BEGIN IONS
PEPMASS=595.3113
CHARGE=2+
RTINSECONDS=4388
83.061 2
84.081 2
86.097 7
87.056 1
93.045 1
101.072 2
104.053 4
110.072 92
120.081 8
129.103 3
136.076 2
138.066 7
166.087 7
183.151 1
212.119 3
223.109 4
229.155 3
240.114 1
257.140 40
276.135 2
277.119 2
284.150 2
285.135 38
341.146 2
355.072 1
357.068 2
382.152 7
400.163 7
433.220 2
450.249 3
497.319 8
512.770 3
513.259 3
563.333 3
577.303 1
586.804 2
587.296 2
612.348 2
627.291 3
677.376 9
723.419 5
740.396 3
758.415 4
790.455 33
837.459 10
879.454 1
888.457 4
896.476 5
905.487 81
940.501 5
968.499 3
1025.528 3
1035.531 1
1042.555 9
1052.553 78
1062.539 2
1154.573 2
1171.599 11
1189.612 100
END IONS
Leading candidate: HFDLNLRQF
Probability correct: 99%
PTMs: none | Intensity explained: 84% | Backbone bonds with an ion: 8 of 8 | Protein: WD repeat-containing protein 46 (WDR46, O15213) | Protein positions: 188-196 | Observed mass: 1188.608 Da | Residues whose order the peaks leave open: none
Ion assignments: 86.097 (imm. L/I), 87.056 (imm. N), 101.072 (imm. Q), 110.072 (imm. H), 120.081 (imm. F), 166.087 (y(1)), 257.140 (a(2)), 276.135 (y(2)-H2O), 277.119 (y(2)-NH3), 285.135 (b(2)), 382.152 (b(3)-H2O), 400.163 (b(3)), 433.220 (y(3)-NH3), 450.249 (y(3)), 497.319 (internal LNLR), 512.770 (b(8)++), 563.333 (y(4)), 586.804 (p-NH3++), 627.291 (b(5)), 677.376 (y(5)), 790.455 (y(6)), 879.454 (b(7)-NH3), 888.457 (y(7)-NH3), 896.476 (b(7)), 905.487 (y(7)), 1035.531 (y(8)-NH3), 1052.553 (y(8)), 1189.612 (p)

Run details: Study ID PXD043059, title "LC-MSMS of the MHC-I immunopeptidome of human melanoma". This sample is of Homo sapiens origin. Sample conditions: extract: MHC class I immunoprecipitated peptides. The peptides were not produced by a protease digestion step. The mass spectrometer was orbitrap.